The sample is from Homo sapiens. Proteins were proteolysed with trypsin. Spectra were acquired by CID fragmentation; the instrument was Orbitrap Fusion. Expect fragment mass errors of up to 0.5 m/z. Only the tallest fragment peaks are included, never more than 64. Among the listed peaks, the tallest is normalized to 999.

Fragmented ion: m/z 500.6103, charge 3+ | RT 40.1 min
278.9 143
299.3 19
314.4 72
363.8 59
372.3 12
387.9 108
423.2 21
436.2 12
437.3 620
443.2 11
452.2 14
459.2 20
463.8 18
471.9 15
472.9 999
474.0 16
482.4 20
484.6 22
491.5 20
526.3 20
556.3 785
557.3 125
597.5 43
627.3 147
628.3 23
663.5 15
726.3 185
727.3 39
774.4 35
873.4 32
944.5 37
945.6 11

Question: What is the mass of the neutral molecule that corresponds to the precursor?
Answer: Neutral mass: 1498.809 Da; formula: (m/z − 1.00728) × 3.

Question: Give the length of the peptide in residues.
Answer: The peptide has 12 residues.

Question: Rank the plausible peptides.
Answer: {"(tmt)-AAPGAEFAPNK(ac)R": 0.99}

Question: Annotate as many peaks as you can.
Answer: y3 (459.2), y4 (556.3), y4++ (278.9), y5 (627.3), y5++ (314.4), y6 (774.4), y6++ (387.9), b4 (526.3), b5 (597.5), b6 (726.3), b6++ (363.8), b7 (873.4), b7++ (437.3), b8 (944.5), b8++ (472.9), y4 isotope (557.3), y5 isotope (628.3), b6 isotope (727.3), b8 isotope (945.6)